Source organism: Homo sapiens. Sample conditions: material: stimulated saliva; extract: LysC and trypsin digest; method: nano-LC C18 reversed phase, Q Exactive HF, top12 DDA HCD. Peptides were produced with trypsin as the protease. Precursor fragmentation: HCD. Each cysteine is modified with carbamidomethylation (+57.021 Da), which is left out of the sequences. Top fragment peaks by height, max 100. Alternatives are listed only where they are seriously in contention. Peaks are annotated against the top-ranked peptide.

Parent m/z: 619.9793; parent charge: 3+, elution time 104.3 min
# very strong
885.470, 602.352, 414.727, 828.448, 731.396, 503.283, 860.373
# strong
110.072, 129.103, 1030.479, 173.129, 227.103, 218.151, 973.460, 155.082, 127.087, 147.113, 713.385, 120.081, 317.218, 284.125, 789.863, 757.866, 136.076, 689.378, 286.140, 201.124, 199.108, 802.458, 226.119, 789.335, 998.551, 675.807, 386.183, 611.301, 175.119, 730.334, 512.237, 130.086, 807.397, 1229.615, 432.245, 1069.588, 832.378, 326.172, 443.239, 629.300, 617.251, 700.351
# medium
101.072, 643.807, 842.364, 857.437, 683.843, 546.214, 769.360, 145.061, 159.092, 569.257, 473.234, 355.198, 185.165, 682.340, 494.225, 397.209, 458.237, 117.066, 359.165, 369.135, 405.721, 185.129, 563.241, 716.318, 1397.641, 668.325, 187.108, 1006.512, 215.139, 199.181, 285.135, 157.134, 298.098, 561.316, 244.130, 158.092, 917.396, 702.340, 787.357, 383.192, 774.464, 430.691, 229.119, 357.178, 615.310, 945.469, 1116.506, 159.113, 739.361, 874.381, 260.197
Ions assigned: [(147.113, "y1 +K"), (218.151, "y2 +A"), (317.218, "y3 +V"), (159.113, "y3++"), (432.245, "y4 +N[Deamidated]"), (503.283, "y5 +A"), (602.352, "y6 +V"), (731.396, "y7 +E"), (828.448, "y8 +P"), (414.727, "y8++"), (885.470, "y9 +G"), (443.239, "y9++"), (998.551, "y10 +L"), (1069.588, "y11 +A"), (1229.615, "y12 +C"), (615.310, "y12++"), (683.843, "y13++ +H"), (857.437, "y16++ +VTF"), (145.061, "b2 +GS"), (244.130, "b3 +V"), (629.300, "b6 +TFH"), (789.335, "b7 +C"), (860.373, "b8 +A"), (430.691, "b8++"), (973.460, "b9 +L"), (1030.479, "b10 +G"), (129.103, "y1-H2O"), (130.086, "y1-NH3"), (201.124, "y2-NH3"), (713.385, "y7-H2O"), (405.721, "y8-H2O++"), (226.119, "b3-H2O"), (842.364, "b8-H2O"), (117.066, "a2"), (832.378, "a8"), (127.087, "GP-CO internal"), (155.082, "GP internal"), (157.134, "AL-CO internal"), (185.129, "AL internal"), (187.108, "SV internal"), (199.108, "PE-CO internal"), (227.103, "PE internal"), (229.119, "EV internal"), (284.125, "GPE internal"), (285.135, "FH internal"), (286.140, "VAN[Deamidated] internal"), (298.098, "HC internal"), (326.172, "PEV internal"), (357.178, "AN[Deamidated]VA internal"), (369.135, "HCA internal"), (383.192, "GPEV internal"), (386.183, "TFH internal"), (397.209, "LGPE internal"), (512.237, "PEVAN[Deamidated] internal"), (546.214, "TFHC internal"), (611.301, "PEVAN[Deamidated]V internal"), (110.072, "imm H"), (120.081, "imm F")]
Matches:
- GSVTFHCALGPEVAN[Deamidated]VAK | secure
Monoisotopic mass: 1856.9091 Da
Error: +3.8 ppm
Species: Homo sapiens